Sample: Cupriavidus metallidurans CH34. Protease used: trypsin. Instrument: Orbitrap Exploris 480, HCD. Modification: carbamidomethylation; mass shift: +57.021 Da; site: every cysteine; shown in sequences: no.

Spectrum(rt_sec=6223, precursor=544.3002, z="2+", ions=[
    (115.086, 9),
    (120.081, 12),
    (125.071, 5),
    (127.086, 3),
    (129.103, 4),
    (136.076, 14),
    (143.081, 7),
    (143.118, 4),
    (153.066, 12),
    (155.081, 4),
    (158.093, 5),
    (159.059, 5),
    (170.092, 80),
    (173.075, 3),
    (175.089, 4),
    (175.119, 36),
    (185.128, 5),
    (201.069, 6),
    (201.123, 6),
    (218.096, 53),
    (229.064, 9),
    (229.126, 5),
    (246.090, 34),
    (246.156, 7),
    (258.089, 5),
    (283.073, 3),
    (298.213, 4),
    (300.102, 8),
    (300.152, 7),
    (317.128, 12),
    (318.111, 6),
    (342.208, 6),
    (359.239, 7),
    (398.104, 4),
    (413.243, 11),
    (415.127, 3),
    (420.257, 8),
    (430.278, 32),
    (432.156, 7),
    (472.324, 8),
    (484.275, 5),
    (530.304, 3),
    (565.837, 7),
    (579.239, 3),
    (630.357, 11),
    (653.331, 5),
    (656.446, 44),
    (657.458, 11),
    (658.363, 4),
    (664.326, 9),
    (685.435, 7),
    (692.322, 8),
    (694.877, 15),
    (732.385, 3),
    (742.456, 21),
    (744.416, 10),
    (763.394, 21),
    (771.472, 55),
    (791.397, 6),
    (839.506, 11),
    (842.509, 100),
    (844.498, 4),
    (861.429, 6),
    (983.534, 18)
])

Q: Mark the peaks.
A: {"158.093": "y1-NH3+", "175.119": "y1+", "185.128": "internal IA", "218.096": "a2+", "229.064": "b2-NH3+", "246.090": "b2+", "246.156": "y2+", "298.213": "internal LIA", "300.102": "b3-NH3+", "317.128": "b3+", "318.111": "internal MAD", "359.239": "y3+", "413.243": "internal ADLI", "415.127": "b4-NH3+", "430.278": "y4+", "432.156": "b4+", "656.446": "y6+", "771.472": "y7+", "842.509": "y8+"}

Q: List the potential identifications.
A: NMADLIALAR 99%

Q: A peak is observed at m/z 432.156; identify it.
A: The ion observed at m/z 432.156 is b4+. It represents the first 4 residues (NMAD), charge 1+.

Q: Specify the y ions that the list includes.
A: y1, y2, y3, y4, y6, y7 and y8.